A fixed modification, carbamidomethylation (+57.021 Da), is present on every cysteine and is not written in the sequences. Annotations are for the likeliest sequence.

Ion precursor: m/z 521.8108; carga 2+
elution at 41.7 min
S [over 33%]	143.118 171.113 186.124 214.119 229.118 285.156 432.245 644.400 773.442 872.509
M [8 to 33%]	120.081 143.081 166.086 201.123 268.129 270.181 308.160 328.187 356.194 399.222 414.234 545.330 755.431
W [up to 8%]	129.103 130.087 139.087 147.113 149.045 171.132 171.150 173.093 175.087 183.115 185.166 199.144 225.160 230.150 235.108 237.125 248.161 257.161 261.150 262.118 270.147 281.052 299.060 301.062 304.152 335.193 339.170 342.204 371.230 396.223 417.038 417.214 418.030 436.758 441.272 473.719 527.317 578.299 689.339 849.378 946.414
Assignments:
m/z 147.113: y1
m/z 248.161: y2
m/z 335.193: y3
m/z 432.245: y4
m/z 545.330: y5
m/z 644.400: y6
m/z 773.442: y7
m/z 872.509: y8
m/z 436.758: y8^2
m/z 171.113: b2
m/z 270.181: b3
m/z 399.222: b4
m/z 129.103: y1-H2O
m/z 130.087: y1-NH3
m/z 230.150: y2-H2O
m/z 414.234: y4-H2O
m/z 527.317: y5-H2O
m/z 755.431: y7-H2O
m/z 143.118: a2
m/z 371.230: a4
m/z 171.150: VV-CO internal
m/z 199.144: VV internal
m/z 201.123: VE-CO internal
m/z 229.118: VE internal
m/z 328.187: VVE internal
m/z 342.204: EVL internal
m/z 441.272: VEVL internal
Plausible peptides:
#1 AVVEVLPSTK, probability 0.99
PTMs: none
Molecular formula: C47H83N11O15
Monoisotopic mass: 1041.6070 Da
Precursor error: +0.0 ppm
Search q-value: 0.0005
Protein's organism: Aspergillus oryzae
Order not fixed by the main ion series: A1-V2

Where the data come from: Organisms in this study: Lathyrus oleraceus and Aspergillus oryzae RIB40. Sample conditions: material: aqueous extract of colonized pea; time: 7 days; medium: whole yellow pea (solid-state fermentation). Proteins were subjected to digestion with trypsin. Measured on Orbitrap Exploris 480.